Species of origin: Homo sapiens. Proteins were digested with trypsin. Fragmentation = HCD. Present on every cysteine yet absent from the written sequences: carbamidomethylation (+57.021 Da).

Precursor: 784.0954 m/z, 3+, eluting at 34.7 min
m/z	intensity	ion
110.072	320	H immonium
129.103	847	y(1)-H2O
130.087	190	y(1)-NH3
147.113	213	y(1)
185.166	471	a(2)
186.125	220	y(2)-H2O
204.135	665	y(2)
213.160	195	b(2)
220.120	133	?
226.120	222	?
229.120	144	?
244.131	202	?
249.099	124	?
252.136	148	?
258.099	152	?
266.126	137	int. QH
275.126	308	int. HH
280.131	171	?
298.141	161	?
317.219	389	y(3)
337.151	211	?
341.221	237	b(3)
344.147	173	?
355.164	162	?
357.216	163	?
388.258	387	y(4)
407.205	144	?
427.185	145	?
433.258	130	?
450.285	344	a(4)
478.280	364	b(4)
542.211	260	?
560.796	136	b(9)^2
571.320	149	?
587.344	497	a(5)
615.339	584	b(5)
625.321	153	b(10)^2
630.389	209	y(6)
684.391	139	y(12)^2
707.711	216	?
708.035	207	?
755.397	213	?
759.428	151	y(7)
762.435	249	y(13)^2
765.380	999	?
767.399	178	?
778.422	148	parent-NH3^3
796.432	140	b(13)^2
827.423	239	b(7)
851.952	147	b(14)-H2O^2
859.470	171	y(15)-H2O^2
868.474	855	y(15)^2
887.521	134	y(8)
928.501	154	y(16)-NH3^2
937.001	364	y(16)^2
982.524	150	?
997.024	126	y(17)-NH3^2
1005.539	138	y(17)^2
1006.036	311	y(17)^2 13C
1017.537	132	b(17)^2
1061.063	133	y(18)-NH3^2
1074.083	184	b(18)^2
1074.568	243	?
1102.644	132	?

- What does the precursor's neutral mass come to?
  Multiplying (m/z − 1.00728) by 3 gives a neutral mass of 2349.264 Da.

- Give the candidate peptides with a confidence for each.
  VIQHHPDRHETLKELEALGK (0.99)

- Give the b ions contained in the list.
  b2, b3, b4, b5, b7, b9, b10, b13, b17 and b18.